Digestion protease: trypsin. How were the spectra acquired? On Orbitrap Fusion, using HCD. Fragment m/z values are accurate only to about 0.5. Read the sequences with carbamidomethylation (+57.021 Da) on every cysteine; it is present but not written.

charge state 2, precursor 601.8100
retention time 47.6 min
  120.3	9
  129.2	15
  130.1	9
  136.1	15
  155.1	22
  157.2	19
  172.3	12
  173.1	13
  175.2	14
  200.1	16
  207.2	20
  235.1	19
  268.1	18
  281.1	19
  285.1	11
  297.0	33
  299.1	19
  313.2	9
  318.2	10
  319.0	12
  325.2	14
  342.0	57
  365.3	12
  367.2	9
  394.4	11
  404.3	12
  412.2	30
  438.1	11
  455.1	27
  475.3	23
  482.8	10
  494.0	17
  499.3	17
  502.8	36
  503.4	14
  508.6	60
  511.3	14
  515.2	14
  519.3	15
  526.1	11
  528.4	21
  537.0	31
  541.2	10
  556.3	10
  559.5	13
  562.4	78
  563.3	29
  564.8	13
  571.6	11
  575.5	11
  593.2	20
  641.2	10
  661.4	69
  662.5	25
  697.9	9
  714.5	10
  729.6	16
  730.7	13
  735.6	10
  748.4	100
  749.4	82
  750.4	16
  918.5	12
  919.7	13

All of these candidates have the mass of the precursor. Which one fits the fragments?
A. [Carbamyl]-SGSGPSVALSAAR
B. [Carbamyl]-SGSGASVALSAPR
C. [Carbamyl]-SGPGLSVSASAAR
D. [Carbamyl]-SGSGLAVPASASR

The answer is C, [Carbamyl]-SGPGLSVSASAAR. b and y ions with a match: 4 for A, 3 for B, 13 for C and 3 for D.

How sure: 0.85
Peak identities: y1-H2O 157.2, y1 175.2, b3 285.1, y3-H2O 299.1, b4 342.0, y4 404.3, b5 455.1, y5 475.3, y11++ 508.6, y12++ 537.0, y6 562.4, y6 13C 563.3, b7 641.2, y7 661.4, y7 13C 662.5, y8 748.4, y10 918.5